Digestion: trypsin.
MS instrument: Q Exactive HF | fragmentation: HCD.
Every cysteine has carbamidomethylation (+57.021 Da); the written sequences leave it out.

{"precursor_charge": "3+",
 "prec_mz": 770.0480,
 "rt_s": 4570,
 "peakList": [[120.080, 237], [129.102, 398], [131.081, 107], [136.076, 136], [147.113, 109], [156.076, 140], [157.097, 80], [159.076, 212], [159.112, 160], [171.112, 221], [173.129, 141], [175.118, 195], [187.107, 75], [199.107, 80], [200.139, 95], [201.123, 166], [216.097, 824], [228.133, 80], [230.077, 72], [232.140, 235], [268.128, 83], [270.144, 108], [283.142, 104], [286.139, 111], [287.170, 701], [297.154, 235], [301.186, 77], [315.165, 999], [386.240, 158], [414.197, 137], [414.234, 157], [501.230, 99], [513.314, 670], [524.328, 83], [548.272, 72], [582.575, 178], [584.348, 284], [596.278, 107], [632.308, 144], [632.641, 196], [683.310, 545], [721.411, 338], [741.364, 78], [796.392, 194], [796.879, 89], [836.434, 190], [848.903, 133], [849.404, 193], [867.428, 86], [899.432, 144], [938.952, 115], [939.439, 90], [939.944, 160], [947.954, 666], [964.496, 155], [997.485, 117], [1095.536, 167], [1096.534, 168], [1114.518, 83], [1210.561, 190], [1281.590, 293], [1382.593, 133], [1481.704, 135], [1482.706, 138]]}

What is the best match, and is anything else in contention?
- SAGVVPTSQSLADMQDHAPAIGR, firm

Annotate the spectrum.
y1 +R 175.118
y2 +G 232.140
y5 +PAI 513.314
y6 +A 584.348
y7 +H 721.411
y8 +D 836.434
y9 +Q 964.496
y10 +M 1095.536
y10 2+ 548.272
y11 +D 1210.561
y12 +A 1281.590
y14 +SL 1481.704
y14 2+ 741.364
y16 2+ +SQ 848.903
y17 2+ +T 899.432
y18 2+ +P 947.954
y19 2+ +V 997.485
b2 +SA 159.076
b3 +G 216.097
b4 +V 315.165
b5 +V 414.234
y15-H2O 2+ 796.392
y15-NH3 2+ 796.879
y18-H2O 2+ 938.952
y18-NH3 2+ 939.439
b4-H2O 297.154
a2 131.081
a4 287.170
a5 386.240
internal GV-CO 129.102
internal GV 157.097
internal IG 171.112
internal SL-CO 173.129
internal PT 199.107
internal SL 201.123
internal AGV 228.133
internal PTS-H2O 268.128
internal PTS 286.139
internal PTSQ 414.197
internal PTSQS 501.230
y16 2+ 13C 849.404
y18-NH3 2+ 13C 939.944
y10 13C 1096.534
y14 13C 1482.706